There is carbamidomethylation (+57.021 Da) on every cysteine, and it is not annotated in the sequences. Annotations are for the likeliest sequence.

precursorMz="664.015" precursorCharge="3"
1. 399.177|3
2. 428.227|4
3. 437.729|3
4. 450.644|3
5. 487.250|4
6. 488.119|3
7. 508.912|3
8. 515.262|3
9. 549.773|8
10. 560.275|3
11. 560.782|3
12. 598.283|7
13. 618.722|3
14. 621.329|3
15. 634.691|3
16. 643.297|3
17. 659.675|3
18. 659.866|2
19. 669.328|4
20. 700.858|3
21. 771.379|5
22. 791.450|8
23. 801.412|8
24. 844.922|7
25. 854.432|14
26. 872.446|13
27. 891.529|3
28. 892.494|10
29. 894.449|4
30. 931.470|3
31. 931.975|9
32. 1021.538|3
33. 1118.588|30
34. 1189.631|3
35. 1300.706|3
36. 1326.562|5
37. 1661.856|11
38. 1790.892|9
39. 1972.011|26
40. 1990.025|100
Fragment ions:
  791.450 y8
  892.494 y9
  1021.538 y10
  1118.588 y11
  1189.631 y12
  1661.856 y17
  1790.892 y18
  931.470 y19 2+
  487.250 b5
  801.412 b8
  872.446 b9
  549.773 b11 2+
  1300.706 y13-NH3
  598.283 b6-H2O
  854.432 b9-H2O
  669.328 b14-H2O 2+
  1990.025 p
Candidate sequences:
* KAEASEGKAPETGVNAFVGK	90%
PTMs: none
Molecular formula: C86H140N24O30
Calculated mass: 1989.0167 Da
Explained intensity: 69%
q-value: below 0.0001
Protein match: Pyruvate dehydrogenase E1 component subunit alpha (pdhA, A0A0H3C8U6)
Protein positions: 6-25
Taxon: Caulobacter vibrioides
Order not shown by the fragments: A4-S5, E6-K8, G13-K20

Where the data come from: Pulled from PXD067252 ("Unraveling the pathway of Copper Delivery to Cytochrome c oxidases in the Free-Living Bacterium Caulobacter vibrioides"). Sampled organism(s): Caulobacter vibrioides NA1000. Conditions of this sample: strain: NA1000; material: whole cells. Digestion protease: trypsin. Source instrument: timsTOF Pro.